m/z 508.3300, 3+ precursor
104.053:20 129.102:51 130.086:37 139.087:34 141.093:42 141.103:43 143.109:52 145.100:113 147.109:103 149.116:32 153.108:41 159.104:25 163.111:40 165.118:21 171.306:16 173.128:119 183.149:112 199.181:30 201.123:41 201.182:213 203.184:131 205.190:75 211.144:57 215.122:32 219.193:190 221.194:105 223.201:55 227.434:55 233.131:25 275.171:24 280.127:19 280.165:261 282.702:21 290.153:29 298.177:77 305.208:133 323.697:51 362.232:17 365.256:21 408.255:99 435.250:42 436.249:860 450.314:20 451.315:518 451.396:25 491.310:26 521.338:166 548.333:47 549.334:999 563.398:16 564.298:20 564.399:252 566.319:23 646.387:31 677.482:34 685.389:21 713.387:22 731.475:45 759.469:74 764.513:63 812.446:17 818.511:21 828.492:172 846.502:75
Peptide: [iTRAQ8plex]-MLPLSLLK[iTRAQ8plex]
Estimated probability: 0.99
Modifications: an iTRAQ 8-plex tag on the N-terminus and an iTRAQ 8-plex tag on K8 | Molecular formula: C57[13C]14H127N15[15N]2O16S | Calculated monoisotopic mass: 1521.9778 Da | Precursor mass error: -6.3 ppm | Intensity explained: 68% | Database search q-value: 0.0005 | Protein: U6 snRNA-associated Sm-like protein LSm4 (LSM4, A0A8C2QTK8) | Position in protein: 1-8 | Taxon: Capra hircus | Stretches of unproven order: none
Explained peaks: 104.053 [imm M], 173.128 [internal LS-28], 183.149 [internal LP-28], 201.123 [internal LS], 211.144 [internal LP], 280.165 [internal PLS-18], 282.702 [y2^2+], 298.177 [internal PLS], 305.208 [tag ion], 408.255 [a1], 436.249 [b1], 451.315 [y1], 521.338 [a2], 549.334 [b2], 564.399 [y2], 646.387 [b3], 677.482 [y3], 731.475 [a4], 759.469 [b4], 764.513 [y4], 818.511 [a5], 828.492 [b5-18], 846.502 [b5]

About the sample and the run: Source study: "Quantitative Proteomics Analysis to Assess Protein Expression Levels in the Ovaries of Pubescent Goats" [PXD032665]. Sample species: Capra hircus. Sample conditions: strain: Anhui white goat; material: ovary; itraq mix: prepubertal and pubertal ovaries. Enzyme used for proteolysis: trypsin. The measurements were made on Q Exactive HF.